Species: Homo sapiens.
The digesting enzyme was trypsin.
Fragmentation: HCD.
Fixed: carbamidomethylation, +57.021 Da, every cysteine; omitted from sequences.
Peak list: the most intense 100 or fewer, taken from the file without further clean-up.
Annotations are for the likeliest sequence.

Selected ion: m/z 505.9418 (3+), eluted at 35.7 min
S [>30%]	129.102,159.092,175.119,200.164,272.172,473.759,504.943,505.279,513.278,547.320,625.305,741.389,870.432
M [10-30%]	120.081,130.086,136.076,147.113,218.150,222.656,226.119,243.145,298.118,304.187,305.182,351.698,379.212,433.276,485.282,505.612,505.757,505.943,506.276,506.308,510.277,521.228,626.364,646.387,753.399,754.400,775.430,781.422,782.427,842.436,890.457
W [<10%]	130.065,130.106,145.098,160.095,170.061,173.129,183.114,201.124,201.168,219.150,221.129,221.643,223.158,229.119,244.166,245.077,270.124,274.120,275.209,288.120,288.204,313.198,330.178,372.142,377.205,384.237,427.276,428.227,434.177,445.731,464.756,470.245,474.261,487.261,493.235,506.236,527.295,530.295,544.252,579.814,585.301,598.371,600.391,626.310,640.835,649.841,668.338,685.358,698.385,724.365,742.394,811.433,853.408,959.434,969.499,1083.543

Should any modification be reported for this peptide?
Yes. Mods: carbamylation on the N-terminus.

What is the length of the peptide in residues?
Residues: 13.

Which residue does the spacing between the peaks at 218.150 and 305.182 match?
The spacing comes out at 87.032. That corresponds to serine (S), residue mass 87.032.

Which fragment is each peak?
147.113 (y1+) | 218.150 (y2+) | 305.182 (y3+) | 433.276 (y4+) | 547.320 (y5+) | 646.387 (y6+) | 775.430 (y7+) | 890.457 (y8+) | 445.731 (y8++) | 313.198 (b2+) | 384.237 (b3+) | 513.278 (b4+) | 626.364 (b5+) | 741.389 (b6+) | 870.432 (b7+) | 969.499 (b8+) | 1083.543 (b9+) | 649.841 (b11++) | 685.358 (b12++) | 130.086 (y1-NH3+) | 201.124 (y2-NH3+) | 530.295 (y5-NH3+) | 379.212 (y7-H2O++) | 724.365 (b6-NH3+) | 853.408 (b7-NH3+) | 640.835 (b11-H2O++) | 129.102 (a1+) | 485.282 (a4+) | 598.371 (a5+) | 842.436 (a7+) | 505.943 (precursor+++) | 229.119 (int(LD)) | 243.145 (int(NK)) | 245.077 (int(DE)) | 330.178 (int(NKS)) | 130.106 (a1+ 13C) | 506.276 (precursor+++ 13C) | 742.394 (b6+ 13C)

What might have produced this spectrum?
[Carbamyl]-LRAELDEVNKSAK
How sure: 99%

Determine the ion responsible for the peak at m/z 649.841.
That's b11++ at m/z 649.841, in other words the first 11 residues (LRAELDEVNKS), charge 2+.

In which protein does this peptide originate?
Lamin-B2 (LMNB2, Q03252), residues 124 to 136.

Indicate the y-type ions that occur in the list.
y1, y2, y3, y4, y5, y6, y7 and y8.